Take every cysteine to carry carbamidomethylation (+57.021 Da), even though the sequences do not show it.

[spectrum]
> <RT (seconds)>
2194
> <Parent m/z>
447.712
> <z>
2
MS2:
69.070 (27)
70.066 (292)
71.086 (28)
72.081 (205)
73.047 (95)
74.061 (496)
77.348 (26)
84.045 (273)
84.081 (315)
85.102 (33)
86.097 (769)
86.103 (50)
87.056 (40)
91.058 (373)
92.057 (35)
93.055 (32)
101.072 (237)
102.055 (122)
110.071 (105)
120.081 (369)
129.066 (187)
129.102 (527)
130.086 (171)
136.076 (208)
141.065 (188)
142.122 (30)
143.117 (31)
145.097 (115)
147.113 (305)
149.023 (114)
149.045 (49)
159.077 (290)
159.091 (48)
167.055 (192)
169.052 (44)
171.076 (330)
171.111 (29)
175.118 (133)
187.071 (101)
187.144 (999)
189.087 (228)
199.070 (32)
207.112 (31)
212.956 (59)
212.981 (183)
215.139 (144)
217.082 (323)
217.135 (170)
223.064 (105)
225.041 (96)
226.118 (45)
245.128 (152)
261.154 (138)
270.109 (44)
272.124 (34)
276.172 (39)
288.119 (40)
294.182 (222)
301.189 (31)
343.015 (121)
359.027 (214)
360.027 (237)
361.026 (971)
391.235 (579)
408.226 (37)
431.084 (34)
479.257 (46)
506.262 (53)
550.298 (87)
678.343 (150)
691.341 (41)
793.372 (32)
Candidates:
- TDATDPFK: 0.99
Modified residues: none
Theoretical neutral mass: 893.4131 Da
Intensity explained: 33%
Cleavages seen: 7 of 7
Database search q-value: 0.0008
From protein: C3/C5 convertase (DPMN_149288, A0A9D4FB33)
Protein's organism: Dreissena polymorpha
Neutral mass: 893.409 Da
Order not shown by the fragments: none
Identified fragments:
mz,ion
147.113,y1 +K
294.182,y2 +F
391.235,y3 +P
506.262,y4 +D
678.343,y6 +AT
793.372,y7 +D
217.082,b2 +TD
288.119,b3 +A
129.102,y1-H2O
130.086,y1-NH3
276.172,y2-H2O
199.070,b2-H2O
270.109,b3-H2O
74.061,a1
189.087,a2
70.066,immonium P
84.081,immonium K-NH3
120.081,immonium F

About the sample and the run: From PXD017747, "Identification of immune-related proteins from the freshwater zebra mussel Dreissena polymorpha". Source organism: Dreissena polymorpha. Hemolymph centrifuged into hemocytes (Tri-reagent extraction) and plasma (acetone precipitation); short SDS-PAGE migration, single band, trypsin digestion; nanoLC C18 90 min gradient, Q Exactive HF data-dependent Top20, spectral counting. Proteins were proteolysed with trypsin. Run on Q Exactive HF.